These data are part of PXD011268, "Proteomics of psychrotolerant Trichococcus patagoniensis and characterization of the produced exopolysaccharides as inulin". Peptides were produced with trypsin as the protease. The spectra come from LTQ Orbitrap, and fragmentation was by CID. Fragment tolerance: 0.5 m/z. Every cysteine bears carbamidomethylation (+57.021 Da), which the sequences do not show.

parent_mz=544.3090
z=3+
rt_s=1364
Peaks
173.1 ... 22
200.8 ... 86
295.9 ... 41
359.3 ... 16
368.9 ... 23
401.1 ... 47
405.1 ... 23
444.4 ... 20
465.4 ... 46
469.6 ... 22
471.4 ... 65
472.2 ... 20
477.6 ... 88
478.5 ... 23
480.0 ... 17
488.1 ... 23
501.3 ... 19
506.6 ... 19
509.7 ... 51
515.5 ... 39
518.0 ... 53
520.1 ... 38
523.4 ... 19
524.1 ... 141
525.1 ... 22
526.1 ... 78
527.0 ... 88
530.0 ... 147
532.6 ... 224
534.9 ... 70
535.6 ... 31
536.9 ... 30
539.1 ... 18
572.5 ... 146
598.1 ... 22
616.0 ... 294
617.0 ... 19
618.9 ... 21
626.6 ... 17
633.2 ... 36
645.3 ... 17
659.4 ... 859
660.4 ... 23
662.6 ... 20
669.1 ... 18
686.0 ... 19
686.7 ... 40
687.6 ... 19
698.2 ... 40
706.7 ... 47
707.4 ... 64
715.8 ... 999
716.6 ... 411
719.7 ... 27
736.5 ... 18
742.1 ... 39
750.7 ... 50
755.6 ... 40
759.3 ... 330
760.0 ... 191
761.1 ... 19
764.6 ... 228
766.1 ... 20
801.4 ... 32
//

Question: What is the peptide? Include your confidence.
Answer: LSLSSANADEVIKKR, probability 99%

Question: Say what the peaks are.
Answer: 173.1 (a2), 401.1 (b4), 444.4 (y7^2+), 477.6 (y13^3+), 536.9 (y9^2+), 572.5 (y10^2+), 616.0 (y11^2+), 659.4 (y12^2+), 715.8 (y13^2+), 759.3 (y14^2+)

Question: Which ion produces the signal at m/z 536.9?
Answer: That peak, m/z 536.9, is y9^2+: the last 9 residues (NADEVIKKR), charge 2+.

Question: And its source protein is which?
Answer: BREX system P-loop protein BrxC (C8U37_11465, A0A2T5IHR1), residues 328 to 342.